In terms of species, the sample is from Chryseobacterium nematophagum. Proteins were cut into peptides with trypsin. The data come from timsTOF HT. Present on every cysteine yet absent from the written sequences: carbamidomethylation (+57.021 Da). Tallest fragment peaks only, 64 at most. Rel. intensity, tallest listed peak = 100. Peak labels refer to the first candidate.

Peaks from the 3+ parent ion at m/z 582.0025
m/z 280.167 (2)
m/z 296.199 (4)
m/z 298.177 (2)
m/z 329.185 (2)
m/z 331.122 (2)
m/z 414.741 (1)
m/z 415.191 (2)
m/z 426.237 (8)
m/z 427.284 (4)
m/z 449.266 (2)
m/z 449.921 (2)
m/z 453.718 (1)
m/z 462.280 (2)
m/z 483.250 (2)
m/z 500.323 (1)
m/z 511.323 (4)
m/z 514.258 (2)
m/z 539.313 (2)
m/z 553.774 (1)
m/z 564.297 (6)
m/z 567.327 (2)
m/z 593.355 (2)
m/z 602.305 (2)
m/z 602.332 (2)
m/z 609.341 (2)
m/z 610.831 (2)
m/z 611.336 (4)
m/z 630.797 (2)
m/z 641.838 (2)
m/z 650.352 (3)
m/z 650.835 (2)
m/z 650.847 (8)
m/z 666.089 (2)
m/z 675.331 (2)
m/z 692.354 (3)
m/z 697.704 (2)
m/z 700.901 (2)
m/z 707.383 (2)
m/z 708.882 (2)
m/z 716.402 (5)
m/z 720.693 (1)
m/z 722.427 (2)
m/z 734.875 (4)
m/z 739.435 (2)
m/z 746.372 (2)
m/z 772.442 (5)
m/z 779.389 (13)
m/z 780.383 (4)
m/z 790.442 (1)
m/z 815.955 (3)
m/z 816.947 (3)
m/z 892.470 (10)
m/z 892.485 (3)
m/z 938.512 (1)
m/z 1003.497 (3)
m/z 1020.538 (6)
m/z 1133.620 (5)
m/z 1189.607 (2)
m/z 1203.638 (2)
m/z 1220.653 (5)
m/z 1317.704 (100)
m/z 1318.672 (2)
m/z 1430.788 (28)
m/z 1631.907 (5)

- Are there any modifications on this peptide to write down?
  No reportable modification.

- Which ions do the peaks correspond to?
    449.27 y4
  564.30 y5
  692.35 y6
  779.39 y7
  892.47 y8
  1020.54 y9
  1133.62 y10
  1220.65 y11
  610.83 y11^2
  1317.70 y12
  1430.79 y13
  772.44 y14^2
  815.96 y15^2
  427.28 b4
  675.33 y6-NH3
  1003.50 y9-NH3
  1203.64 y11-NH3
  602.31 y11-NH3^2
  650.35 y12-H2O^2
  650.85 y12-NH3^2
  707.38 y13-NH3^2
  296.20 b3-H2O
  593.36 b6-H2O
  790.44 b15-H2O^2
  280.17 internal-LPS-H2O
  298.18 internal-LPS
  329.19 internal-SLQ
  426.24 internal-PSLQ

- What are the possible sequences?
    ISILPSLQLSQDSSKK (99%)

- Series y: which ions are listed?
  y4, y5, y6, y7, y8, y9, y10, y11, y12, y13, y14 and y15.

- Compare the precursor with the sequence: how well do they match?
  Calculated m/z 581.9999 implies an error of +4.5 ppm.

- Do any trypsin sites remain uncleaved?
  Number missed: 1, directly after K15.

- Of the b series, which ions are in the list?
  b4.